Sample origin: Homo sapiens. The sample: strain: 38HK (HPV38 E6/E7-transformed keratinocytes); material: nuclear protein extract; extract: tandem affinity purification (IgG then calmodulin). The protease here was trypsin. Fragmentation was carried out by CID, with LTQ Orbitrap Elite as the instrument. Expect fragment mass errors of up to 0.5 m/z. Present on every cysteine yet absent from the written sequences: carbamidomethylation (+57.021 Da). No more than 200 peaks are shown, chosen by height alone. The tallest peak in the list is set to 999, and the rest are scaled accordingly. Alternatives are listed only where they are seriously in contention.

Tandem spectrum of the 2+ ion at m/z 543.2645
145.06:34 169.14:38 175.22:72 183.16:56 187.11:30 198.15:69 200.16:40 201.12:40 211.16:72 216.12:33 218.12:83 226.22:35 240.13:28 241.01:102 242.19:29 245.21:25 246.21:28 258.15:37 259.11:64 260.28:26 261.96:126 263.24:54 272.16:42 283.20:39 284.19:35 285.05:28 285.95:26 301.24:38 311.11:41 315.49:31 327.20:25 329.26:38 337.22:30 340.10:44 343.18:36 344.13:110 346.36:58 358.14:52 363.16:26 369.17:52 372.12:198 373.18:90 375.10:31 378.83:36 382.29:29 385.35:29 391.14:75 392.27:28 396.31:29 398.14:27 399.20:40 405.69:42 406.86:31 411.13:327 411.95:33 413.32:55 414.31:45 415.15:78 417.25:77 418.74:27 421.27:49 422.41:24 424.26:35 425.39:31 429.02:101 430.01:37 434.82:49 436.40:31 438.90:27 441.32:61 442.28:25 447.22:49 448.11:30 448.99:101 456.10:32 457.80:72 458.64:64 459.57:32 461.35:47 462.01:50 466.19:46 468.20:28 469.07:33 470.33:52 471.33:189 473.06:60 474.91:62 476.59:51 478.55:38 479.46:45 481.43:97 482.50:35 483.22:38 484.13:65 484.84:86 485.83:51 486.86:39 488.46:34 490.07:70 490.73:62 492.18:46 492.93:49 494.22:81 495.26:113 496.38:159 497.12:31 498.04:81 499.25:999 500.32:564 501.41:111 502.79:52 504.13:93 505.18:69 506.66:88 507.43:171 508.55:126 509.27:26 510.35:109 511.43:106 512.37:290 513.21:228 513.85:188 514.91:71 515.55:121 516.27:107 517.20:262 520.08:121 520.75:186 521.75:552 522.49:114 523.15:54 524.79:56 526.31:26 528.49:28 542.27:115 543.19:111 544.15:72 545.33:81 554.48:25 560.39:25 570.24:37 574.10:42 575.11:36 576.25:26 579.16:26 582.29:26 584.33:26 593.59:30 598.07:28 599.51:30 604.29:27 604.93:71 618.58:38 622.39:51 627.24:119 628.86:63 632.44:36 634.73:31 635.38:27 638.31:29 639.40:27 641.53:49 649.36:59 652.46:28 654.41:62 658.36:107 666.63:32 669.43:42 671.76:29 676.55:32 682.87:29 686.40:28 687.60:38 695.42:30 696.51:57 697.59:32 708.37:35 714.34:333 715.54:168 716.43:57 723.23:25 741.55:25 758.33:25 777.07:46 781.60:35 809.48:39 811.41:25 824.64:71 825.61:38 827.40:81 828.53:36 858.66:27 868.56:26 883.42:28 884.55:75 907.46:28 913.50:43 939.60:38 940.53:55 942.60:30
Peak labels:
ion	m/z
b1	145.06
b2-H2O	241.01
b2	259.11
y2	261.96
a3	344.13
b3	372.12
y3	391.14
y3 isotope	392.27
y8++	471.33
y5	627.24
y6	714.34
y7	827.40
y7 isotope	828.53
Suggested sequence: (+43.01)-TNLSVHEDK
Est. probability: 85%
Modified residues: carbamylation on the N-terminus
Mass error: -0.4 ppm
Share of listed intensity explained: 11%
Observed mass: 1084.514 Da
Order taken from the database: V5-H6, D8-K9